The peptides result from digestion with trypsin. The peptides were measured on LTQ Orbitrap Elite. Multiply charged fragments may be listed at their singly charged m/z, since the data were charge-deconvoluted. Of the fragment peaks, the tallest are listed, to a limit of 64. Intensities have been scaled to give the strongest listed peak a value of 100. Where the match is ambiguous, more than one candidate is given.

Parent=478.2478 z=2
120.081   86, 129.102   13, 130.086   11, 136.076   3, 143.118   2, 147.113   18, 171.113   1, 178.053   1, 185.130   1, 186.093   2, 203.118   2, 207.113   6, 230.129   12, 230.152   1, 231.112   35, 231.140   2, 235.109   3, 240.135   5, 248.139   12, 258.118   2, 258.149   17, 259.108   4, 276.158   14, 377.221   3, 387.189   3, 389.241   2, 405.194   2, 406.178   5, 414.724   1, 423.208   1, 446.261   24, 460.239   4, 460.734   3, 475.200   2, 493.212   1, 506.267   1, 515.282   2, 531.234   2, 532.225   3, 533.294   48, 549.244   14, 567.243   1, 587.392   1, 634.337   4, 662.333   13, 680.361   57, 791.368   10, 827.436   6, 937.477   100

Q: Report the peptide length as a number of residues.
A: 8 amino acid residues.

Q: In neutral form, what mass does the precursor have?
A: In daltons, 954.481, from (m/z − 1.00728) × 2.

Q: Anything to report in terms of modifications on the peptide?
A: No, none to report.

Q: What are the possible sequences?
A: QFFSGIEK
Match confidence: 99%

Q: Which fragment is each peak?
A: imm(F) = 120.081, y1-H2O = 129.102, y1-NH3 = 130.086, int GI-CO = 143.118, y1 = 147.113, int GI = 171.113, int FS-CO = 207.113, int FS = 235.109, a2 = 248.139, y2-H2O = 258.149, b2-NH3 = 259.108, y2 = 276.158, int SGIE = 387.189, y3 = 389.241, b3-H2O = 405.194, b3-NH3 = 406.178, b3 = 423.208, y4 = 446.261, b4-NH3 = 493.212, y5-H2O = 515.282, y5 = 533.294, b5-H2O = 549.244, b6-H2O = 662.333, y6 = 680.361, b7-H2O = 791.368, y7 = 827.436

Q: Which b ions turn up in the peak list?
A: b3.